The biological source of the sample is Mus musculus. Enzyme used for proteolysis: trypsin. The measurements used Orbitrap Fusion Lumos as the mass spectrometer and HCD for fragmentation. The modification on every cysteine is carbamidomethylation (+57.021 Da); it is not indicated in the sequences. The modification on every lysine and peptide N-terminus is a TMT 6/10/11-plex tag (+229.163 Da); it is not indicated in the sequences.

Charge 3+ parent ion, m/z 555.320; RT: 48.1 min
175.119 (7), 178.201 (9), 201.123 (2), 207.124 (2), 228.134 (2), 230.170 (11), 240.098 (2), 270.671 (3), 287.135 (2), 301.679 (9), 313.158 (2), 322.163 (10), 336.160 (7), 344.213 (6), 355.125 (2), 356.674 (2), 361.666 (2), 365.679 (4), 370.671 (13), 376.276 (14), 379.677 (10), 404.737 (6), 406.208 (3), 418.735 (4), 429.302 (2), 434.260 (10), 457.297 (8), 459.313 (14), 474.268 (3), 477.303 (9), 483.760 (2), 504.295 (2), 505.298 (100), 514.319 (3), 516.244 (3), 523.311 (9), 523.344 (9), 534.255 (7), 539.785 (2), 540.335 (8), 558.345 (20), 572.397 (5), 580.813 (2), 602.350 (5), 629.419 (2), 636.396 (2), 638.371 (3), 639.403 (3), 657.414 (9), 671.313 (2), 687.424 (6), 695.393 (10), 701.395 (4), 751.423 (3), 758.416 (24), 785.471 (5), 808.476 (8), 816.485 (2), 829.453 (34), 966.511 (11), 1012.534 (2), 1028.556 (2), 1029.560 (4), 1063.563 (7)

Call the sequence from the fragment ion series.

Converting the precursor at m/z 555.320 (3+) to neutral mass gives 1662.938 Da.

In the y series, reading runs from the C-terminus and begins at water plus a proton (19.018):
y1 376.276: +357.258 = K(+229.16)
y2 523.311: +147.035 = M(+15.99)
y3 636.396: +113.085 = L/I
y4 751.423: +115.027 = D
Spacing between the final y ion and MH+: 912.52 = an unassigned stretch

Series: b; read from: N-terminus; start: a proton (1.007):
b1 344.213: +343.206 = N with the terminal +229.16
b2 457.297: +113.084 = L/I
b3 558.345: +101.048 = T
b4 657.414: +99.069 = V
b5 785.471: +128.057 = Q
b7 1028.556: +243.085 = a gap that could be D + Q, or E + N, or G + W
Interval from the last b ion to the full peptide (MH+ less H2O): 617.38 = an unassigned stretch

Given the precursor mass, the b ion at 785.471 and the y ion at 751.423 break bonds that are 128.06 apart: Q

We match the spectrum to NLTVQQDIM(ox)K, calculated mass 1662.938 Da. The ladders do not distinguish L from I.

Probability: 99%
Peak labels:
- 230.170: cleaved tag
- 344.213: b1+
- 376.276: y1+
- 429.302: a2+
- 457.297: b2+
- 459.313: y2-CH4SO+
- 523.311: y2+
- 540.335: b3-H2O+
- 558.345: b3+
- 572.397: y3-CH4SO+
- 629.419: a4+
- 636.396: y3+
- 639.403: b4-H2O+
- 657.414: b4+
- 687.424: y4-CH4SO+
- 751.423: y4+
- 785.471: b5+
- 1028.556: b7+
Probably mixed in: FGAPPHAGGGIGLER (3+, m/z 555.64): y1+ 175.119, b2+ 434.260, y4+ 474.268, b3+ 505.298, b4+ 602.350, y7+ 701.395, y8+ 758.416, y9+ 829.453, y10+ 966.511, y11+ 1063.563